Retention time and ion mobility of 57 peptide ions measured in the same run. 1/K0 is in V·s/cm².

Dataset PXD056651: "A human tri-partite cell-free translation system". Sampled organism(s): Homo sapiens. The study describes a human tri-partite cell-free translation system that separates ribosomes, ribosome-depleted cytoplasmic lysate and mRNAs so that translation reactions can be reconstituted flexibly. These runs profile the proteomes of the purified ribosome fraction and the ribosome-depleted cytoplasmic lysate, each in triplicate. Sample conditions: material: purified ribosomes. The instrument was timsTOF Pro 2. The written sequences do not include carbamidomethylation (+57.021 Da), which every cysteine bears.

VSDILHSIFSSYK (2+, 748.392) RT 86.5 min; 1/K0 = 1.028
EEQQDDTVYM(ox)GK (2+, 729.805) RT 18.2 min; 1/K0 = 0.944
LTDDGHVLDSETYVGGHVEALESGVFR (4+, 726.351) RT 81.9 min; 1/K0 = 0.981
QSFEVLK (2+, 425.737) RT 43.1 min; 1/K0 = 0.831
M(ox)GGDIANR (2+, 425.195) RT 10.0 min; 1/K0 = 0.747
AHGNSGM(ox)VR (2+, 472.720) RT 1.2 min; 1/K0 = 0.787
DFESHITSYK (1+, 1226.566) RT 38.7 min; 1/K0 = 1.528
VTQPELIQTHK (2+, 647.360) RT 31.6 min; 1/K0 = 0.956
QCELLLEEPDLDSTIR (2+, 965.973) RT 85.8 min; 1/K0 = 1.122
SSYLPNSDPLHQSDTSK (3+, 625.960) RT 45.3 min; 1/K0 = 0.786
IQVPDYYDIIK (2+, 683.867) RT 86.4 min; 1/K0 = 0.951
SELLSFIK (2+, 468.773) RT 77.9 min; 1/K0 = 0.820
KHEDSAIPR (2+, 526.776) RT 9.3 min; 1/K0 = 0.827
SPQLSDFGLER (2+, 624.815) RT 64.5 min; 1/K0 = 0.916
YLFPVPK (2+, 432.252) RT 69.5 min; 1/K0 = 0.766
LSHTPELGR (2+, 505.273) RT 20.0 min; 1/K0 = 0.818
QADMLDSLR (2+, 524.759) RT 54.1 min; 1/K0 = 0.865
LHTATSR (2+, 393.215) RT 7.5 min; 1/K0 = 0.740
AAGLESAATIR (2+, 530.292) RT 38.1 min; 1/K0 = 0.843
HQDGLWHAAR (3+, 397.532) RT 18.8 min; 1/K0 = 0.717
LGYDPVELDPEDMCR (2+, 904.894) RT 79.4 min; 1/K0 = 1.063
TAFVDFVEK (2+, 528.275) RT 67.6 min; 1/K0 = 0.856
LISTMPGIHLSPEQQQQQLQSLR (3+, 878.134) RT 76.4 min; 1/K0 = 0.987
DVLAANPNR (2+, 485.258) RT 26.2 min; 1/K0 = 0.806
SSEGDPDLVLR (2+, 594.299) RT 48.2 min; 1/K0 = 0.894
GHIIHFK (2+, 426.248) RT 15.6 min; 1/K0 = 0.778
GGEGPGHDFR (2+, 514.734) RT 12.5 min; 1/K0 = 0.829
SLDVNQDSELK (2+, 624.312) RT 36.3 min; 1/K0 = 0.951
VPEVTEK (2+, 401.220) RT 17.1 min; 1/K0 = 0.734
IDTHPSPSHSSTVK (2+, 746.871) RT 10.9 min; 1/K0 = 1.001
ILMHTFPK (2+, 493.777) RT 39.0 min; 1/K0 = 0.869
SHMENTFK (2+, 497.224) RT 12.0 min; 1/K0 = 0.827
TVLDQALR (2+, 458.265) RT 47.1 min; 1/K0 = 0.795
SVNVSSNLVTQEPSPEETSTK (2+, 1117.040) RT 53.7 min; 1/K0 = 1.198
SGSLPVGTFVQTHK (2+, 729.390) RT 53.3 min; 1/K0 = 1.058
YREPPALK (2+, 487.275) RT 20.7 min; 1/K0 = 0.856
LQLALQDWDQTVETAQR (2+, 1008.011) RT 87.3 min; 1/K0 = 1.152
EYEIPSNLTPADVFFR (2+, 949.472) RT 104.1 min; 1/K0 = 1.136
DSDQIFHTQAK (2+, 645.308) RT 28.0 min; 1/K0 = 0.959
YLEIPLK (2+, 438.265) RT 67.4 min; 1/K0 = 0.803
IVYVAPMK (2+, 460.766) RT 48.6 min; 1/K0 = 0.814
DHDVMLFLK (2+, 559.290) RT 71.1 min; 1/K0 = 0.907
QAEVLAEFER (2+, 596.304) RT 60.9 min; 1/K0 = 0.900
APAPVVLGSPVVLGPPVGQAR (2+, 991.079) RT 93.9 min; 1/K0 = 1.164
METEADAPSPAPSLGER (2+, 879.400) RT 47.5 min; 1/K0 = 1.047
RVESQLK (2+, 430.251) RT 9.0 min; 1/K0 = 0.770
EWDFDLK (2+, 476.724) RT 71.4 min; 1/K0 = 0.834
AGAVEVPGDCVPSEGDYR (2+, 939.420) RT 54.5 min; 1/K0 = 1.081
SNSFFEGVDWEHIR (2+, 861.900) RT 80.5 min; 1/K0 = 1.090
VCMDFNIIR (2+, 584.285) RT 76.9 min; 1/K0 = 0.879
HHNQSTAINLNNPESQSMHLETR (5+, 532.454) RT 41.8 min; 1/K0 = 0.831
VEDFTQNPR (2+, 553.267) RT 24.3 min; 1/K0 = 0.887
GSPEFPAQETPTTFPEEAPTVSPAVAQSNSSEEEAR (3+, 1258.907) RT 80.3 min; 1/K0 = 1.143
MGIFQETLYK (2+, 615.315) RT 73.5 min; 1/K0 = 0.927
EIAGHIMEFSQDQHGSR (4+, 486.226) RT 43.5 min; 1/K0 = 0.822
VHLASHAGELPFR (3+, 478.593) RT 43.5 min; 1/K0 = 0.836
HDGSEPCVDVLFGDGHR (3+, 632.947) RT 58.4 min; 1/K0 = 0.927